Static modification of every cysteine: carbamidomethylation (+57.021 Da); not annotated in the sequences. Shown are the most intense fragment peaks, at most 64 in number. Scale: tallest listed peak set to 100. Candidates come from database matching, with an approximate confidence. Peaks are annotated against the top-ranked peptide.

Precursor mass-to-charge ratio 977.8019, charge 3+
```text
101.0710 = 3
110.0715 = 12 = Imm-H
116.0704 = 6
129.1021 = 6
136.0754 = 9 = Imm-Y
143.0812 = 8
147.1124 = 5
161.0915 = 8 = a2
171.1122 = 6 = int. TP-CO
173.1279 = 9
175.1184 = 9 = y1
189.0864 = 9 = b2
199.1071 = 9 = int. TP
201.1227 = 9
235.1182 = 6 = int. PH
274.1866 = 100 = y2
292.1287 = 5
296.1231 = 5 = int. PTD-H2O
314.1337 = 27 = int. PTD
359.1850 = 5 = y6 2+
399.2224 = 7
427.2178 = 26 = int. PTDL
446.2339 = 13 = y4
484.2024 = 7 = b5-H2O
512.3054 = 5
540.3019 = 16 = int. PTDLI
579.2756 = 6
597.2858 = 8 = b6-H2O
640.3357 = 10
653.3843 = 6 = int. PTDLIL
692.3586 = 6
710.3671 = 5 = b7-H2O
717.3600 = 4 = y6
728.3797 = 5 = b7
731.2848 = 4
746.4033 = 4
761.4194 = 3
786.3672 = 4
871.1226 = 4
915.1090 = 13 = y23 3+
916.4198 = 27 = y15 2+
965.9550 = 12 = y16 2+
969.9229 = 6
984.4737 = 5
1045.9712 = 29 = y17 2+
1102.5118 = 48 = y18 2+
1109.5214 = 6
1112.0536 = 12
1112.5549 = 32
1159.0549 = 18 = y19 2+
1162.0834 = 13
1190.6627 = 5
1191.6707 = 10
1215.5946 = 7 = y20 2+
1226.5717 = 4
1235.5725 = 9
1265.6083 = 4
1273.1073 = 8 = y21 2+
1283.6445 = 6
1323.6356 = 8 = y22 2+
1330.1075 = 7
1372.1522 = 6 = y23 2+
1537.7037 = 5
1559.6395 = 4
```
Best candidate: STPTDLILCVPHLYSCLEDRN[Deamidated]GDVR (firm, 99%)
Molecular formula: C124H199N35O43S2
Calculated monoisotopic mass: 2930.3902 Da
Precursor error: -2.2 ppm
Share of listed intensity explained: 67%
Protein: Cytoskeleton-associated protein 5 (CKAP5, Q14008)
Position in protein: 1011-1035
Neutral mass: 2930.384 Da
Residues whose order the peaks leave open: S1-T2, P11-D19, R20-N21, G22-D23

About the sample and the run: The sample comes from Homo sapiens. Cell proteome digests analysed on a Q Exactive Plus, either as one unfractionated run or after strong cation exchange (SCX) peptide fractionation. Digested with trypsin. Fragmentation = HCD.